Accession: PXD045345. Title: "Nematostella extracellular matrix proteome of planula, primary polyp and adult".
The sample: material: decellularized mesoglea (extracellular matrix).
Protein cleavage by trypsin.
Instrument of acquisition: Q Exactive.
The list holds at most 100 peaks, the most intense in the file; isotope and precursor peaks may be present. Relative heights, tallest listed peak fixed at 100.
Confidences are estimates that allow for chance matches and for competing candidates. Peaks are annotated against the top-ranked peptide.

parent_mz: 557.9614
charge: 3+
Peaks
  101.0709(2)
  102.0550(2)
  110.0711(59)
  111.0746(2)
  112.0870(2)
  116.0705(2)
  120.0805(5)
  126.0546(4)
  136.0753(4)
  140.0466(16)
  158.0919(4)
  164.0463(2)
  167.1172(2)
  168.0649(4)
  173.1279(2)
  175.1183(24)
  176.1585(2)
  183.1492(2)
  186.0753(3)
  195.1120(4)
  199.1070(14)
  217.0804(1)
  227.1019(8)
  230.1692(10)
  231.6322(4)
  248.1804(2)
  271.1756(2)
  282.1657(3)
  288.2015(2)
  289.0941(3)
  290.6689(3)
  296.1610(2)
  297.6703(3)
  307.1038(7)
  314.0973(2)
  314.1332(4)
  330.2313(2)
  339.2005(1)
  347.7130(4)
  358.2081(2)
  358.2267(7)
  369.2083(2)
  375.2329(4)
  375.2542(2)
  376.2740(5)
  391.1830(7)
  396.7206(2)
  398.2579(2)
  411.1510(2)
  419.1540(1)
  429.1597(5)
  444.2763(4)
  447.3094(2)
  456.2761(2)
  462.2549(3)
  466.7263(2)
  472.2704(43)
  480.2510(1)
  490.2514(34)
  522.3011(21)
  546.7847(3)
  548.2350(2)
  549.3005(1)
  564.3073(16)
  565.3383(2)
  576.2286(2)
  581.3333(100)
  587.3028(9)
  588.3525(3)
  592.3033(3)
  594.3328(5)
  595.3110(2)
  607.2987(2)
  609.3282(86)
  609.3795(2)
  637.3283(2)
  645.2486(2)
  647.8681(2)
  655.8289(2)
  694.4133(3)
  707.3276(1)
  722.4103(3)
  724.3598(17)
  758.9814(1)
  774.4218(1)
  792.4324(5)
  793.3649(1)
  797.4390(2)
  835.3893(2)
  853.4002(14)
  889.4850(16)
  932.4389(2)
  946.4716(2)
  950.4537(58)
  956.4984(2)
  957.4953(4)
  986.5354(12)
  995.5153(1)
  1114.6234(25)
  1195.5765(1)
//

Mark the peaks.
ion	m/z
y1 +R	175.1183
y2 +L	288.2015
y3 +S	375.2329
y4 +F	522.3011
y5 +D	637.3283
y6 +S	724.3598
y7 +E	853.4002
y8 +P	950.4537
b1 +(tmt)-Q	358.2267
b2 +N	472.2704
b3 +H	609.3282
b4 +I	722.4103
y1-NH3	158.0919
y2-NH3	271.1756
y3-NH3	358.2081
y6-NH3	707.3276
y7-H2O	835.3893
y8-H2O	932.4389
y8-H2O²⁺	466.7263
b3-NH3	592.3033
b3-H2O²⁺	296.1610
a1	330.2313
a2	444.2763
a3	581.3333
a4	694.4133
int(PE-CO)	199.1070
int(ES)	217.0804
int(PE)	227.1019
int(PES)	314.1332
int(PESD)	429.1597
int(PESDF)	576.2286
imm Q	101.0709
imm E	102.0550
imm H	110.0711
imm R-NH3	112.0870
imm F	120.0805
tag ion	230.1692
imm H isotope	111.0746

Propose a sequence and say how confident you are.
(tmt)-QNHIPESDFSLR 99%

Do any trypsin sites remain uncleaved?
The peptide contains none.

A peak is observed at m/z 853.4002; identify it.
The m/z 853.4002 peak is y7, meaning the last 7 residues (ESDFSLR), charge 1+.